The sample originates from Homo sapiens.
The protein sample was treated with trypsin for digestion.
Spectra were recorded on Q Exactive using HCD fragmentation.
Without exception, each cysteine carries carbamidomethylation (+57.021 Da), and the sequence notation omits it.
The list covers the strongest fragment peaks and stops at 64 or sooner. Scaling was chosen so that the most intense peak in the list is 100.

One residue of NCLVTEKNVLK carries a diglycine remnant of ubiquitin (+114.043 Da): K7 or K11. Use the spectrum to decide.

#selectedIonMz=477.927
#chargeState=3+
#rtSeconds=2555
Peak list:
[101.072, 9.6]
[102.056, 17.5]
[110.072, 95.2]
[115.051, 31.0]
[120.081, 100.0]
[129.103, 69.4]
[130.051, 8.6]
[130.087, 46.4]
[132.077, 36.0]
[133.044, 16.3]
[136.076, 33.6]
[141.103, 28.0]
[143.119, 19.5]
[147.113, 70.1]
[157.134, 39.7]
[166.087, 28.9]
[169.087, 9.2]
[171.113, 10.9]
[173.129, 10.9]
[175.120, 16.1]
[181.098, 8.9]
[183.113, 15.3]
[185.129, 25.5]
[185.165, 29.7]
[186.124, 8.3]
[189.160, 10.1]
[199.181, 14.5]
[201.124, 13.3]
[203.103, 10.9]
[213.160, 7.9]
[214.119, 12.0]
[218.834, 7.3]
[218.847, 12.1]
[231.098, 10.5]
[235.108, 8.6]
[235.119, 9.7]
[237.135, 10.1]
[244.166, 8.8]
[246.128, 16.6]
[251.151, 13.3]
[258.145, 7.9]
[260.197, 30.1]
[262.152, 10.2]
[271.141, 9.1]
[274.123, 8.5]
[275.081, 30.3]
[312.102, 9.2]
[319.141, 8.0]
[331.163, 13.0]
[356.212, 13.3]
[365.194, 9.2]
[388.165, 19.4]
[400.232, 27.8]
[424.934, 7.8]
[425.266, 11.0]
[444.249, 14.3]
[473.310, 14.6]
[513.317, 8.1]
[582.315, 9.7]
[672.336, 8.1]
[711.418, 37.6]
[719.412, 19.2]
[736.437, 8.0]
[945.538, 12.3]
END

Agreement with y1 at 147.113 and y2 at 260.197 is found for K7 but not for K11. The site is K7: NCLVTEK(+114.04)NVLK.

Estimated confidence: 0.99
Peak assignments: {"147.11": "y1", "260.20": "y2", "473.31": "y4", "945.54": "y7", "275.08": "b2", "388.17": "b3", "129.10": "y1-18", "130.09": "y1-17", "102.06": "imm. E", "133.04": "imm. C(cam)"}